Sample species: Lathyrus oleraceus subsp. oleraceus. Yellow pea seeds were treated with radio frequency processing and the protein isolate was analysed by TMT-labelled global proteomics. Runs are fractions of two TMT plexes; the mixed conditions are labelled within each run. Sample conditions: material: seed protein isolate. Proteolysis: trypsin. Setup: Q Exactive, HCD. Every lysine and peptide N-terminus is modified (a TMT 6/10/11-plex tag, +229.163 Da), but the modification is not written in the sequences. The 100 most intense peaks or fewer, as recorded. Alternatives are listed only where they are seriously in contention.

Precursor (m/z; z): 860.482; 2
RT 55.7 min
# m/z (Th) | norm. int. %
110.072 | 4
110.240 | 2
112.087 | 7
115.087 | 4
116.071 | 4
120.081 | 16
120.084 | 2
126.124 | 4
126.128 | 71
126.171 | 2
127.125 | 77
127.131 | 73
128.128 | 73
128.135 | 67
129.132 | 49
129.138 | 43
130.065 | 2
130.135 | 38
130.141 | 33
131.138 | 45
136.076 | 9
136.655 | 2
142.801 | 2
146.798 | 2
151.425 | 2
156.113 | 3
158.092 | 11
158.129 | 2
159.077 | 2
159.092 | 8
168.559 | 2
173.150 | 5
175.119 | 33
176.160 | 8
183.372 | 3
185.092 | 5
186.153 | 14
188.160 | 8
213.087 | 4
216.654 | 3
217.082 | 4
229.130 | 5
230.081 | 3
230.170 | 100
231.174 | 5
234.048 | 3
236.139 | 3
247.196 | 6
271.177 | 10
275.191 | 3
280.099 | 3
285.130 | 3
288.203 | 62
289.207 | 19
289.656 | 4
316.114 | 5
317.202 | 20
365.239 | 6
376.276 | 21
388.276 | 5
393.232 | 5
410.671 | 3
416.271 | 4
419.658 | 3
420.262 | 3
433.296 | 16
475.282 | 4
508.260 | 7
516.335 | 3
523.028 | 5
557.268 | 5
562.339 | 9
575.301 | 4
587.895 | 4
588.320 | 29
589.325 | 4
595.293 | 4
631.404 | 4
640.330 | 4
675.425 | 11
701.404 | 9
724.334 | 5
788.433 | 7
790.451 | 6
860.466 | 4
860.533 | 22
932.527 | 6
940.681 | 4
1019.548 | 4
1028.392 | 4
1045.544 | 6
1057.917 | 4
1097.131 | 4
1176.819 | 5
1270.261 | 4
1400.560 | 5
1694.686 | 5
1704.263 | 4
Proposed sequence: SVGDLSAADLEGK (very strong, 99%)
Molecular formula: C68[13C]8H128N16[15N]2O26
Calculated mass: 1718.9456 Da
Bonds covered: 10 of 12
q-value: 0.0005
From protein: Phosphoglycerate kinase (KIW84_010283, A0A9D5B9J8)
Stretches of unproven order: G3-D4
Peaks accounted for: y1 (376.28), y2 (433.30), y3 (562.34), y4 (675.43), y5 (790.45), y7 (932.53), y8 (1019.55), b1 (317.20), b2 (416.27), b4 (588.32), b5 (701.40), b6 (788.43), b9 (1045.54), a2 (388.28), whole tag (230.17), reporter ion (126.12), reporter ion (126.13), reporter ion (127.13), reporter ion (127.13), reporter ion (128.13), reporter ion (128.14), reporter ion (129.13), reporter ion (129.14), reporter ion (130.14), reporter ion (130.14), reporter ion (131.14), whole tag iso1 (231.17), b4 iso1 (589.33)